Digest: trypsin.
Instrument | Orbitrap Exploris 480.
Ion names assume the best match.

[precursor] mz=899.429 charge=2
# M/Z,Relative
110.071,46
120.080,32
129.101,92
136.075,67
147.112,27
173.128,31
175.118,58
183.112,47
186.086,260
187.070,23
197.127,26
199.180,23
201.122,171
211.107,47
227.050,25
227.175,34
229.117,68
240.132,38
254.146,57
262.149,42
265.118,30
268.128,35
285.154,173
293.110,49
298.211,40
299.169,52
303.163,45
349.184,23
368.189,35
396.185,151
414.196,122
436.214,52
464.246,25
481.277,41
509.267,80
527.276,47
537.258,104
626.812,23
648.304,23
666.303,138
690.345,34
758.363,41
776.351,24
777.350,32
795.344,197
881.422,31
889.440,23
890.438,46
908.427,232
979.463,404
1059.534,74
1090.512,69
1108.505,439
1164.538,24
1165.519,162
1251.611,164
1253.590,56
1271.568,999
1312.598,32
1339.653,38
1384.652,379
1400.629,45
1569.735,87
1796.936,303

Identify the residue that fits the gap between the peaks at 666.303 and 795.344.
Measured gap 129.041 versus residue mass 129.043: a match to glutamate (E).

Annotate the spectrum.
immonium Y 136.075
y1 175.118
internal-GQ 186.086
a2 201.122
b2-H2O 211.107
b2 229.117
y2 262.149
internal-YE-CO 265.118
b3-H2O 268.128
internal-VGQ 285.154
internal-YE 293.110
internal-GQI 299.169
y3 349.184
b4-H2O 396.185
b4 414.196
y4 436.214
b5-H2O 509.267
b5 527.276
y5 537.258
y6 666.303
b6 690.345
y7 795.344
y8 908.427
y9 979.463
y10 1108.505
y11 1271.568
y12 1384.652
y14 1569.735

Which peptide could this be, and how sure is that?
EVGQIYEALEETSSSR, secure

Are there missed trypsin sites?
The peptide contains none.

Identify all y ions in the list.
y1, y2, y3, y4, y5, y6, y7, y8, y9, y10, y11, y12 and y14.

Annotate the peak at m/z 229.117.
m/z 229.117 is identified as b2, representing the first 2 residues (EV), charge 1+.

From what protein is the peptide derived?
Interferon-induced very large GTPase 1 (Gvin1, Q80SU7), residues 1421 to 1436.